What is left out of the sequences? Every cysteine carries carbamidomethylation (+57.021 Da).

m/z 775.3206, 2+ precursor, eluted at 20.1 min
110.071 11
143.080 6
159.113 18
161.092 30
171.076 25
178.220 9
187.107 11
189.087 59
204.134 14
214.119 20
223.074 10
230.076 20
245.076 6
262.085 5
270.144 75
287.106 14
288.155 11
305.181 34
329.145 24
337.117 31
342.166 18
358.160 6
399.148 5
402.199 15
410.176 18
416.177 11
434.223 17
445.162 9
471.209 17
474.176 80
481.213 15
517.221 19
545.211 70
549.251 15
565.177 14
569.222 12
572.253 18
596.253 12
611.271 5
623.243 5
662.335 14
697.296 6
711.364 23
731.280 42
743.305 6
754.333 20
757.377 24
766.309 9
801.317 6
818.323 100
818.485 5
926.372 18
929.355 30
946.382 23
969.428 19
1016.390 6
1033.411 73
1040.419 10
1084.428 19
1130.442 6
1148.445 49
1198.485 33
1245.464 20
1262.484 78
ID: TSVNDSQSWAHNM(+15.99)G
P(correct): 99%
Modifications: oxidation on M13 | Molecular formula: C62H92N20O25S | Precursor error: +0.2 ppm | Matched intensity: 74% | Termini: one end was not made by the enzyme
Peak assignments:
imm H	110.071
internal-SV-CO	159.113
a2	161.092
b2-H2O	171.076
internal-SV	187.107
b2	189.087
internal-VN	214.119
y2	223.074
internal-ND	230.076
internal-NM(+15.99)	262.085
b3-H2O	270.144
b3	288.155
internal-VND	329.145
y3	337.117
internal-HNM(+15.99)	399.148
b4	402.199
y4-CH4SO	410.176
internal-SVND	416.177
internal-NDSQ	445.162
y4	474.176
y5-CH4SO	481.213
b5	517.221
y5	545.211
y7-CH4SO	754.333
precursor-H2O 2+	766.309
y7	818.323
y8-NH3	929.355
y8	946.382
y9-CH4SO	969.428
y9-NH3	1016.390
y9	1033.411
y10-CH4SO	1084.428
y10-H2O	1130.442
y10	1148.445
y11-CH4SO	1198.485
y11-NH3	1245.464
y11	1262.484

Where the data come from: Recorded for this sample: run type: standard; material: synthetic tryptic peptide pool. Instrument = Orbitrap Fusion ETD; fragmentation = HCD. Source: synthetic peptides.